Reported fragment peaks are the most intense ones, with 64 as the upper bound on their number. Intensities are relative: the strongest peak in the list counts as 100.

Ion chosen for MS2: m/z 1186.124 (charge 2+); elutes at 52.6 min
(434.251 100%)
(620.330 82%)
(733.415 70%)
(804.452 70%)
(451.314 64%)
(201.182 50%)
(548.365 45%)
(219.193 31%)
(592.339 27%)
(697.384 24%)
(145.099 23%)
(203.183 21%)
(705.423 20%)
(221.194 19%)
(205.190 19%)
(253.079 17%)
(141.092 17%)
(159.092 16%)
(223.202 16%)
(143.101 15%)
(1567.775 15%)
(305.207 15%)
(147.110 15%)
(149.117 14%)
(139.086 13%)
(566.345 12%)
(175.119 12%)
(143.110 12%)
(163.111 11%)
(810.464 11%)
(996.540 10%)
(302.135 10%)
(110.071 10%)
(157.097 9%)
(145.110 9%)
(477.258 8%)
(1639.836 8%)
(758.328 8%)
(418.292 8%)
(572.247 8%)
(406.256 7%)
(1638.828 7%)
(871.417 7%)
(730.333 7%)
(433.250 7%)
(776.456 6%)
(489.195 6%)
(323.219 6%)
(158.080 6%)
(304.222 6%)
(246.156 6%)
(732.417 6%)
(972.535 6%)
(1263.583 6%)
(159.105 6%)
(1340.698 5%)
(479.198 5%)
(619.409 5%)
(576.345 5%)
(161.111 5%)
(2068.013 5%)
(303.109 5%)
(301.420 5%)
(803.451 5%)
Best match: (+304.21)-EWIAPATC(+71.04)QWIMDK(+304.21)
Probability correct: 0.70
Fragment ions:
y1	451.31
y2	566.35
y3	697.38
y4	810.46
y5	996.54
y10	1567.78
y11	1638.83
b1	434.25
b2	620.33
b3	733.42
b4	804.45
b6	972.54
a1	406.26
a2	592.34
a3	705.42
a4	776.46
internal C(+71.04)Q	303.11
internal PATC(+71.04)Q	572.25
internal PATC(+71.04)QW	758.33
immonium W	159.09
y11 M+1	1639.84

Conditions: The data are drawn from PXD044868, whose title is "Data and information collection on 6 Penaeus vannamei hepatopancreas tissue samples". The analysed material came from Penaeus vannamei. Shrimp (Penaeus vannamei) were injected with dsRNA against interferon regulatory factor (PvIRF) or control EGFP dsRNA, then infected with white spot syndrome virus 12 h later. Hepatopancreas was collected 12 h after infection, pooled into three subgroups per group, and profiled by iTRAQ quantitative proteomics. Hepatopancreas protein extraction, iTRAQ labelling of pooled subgroups (3 per group), LC-MS/MS on a Q Exactive HF. The peptides come from proteins digested with trypsin. Instrument of acquisition: Q Exactive HF.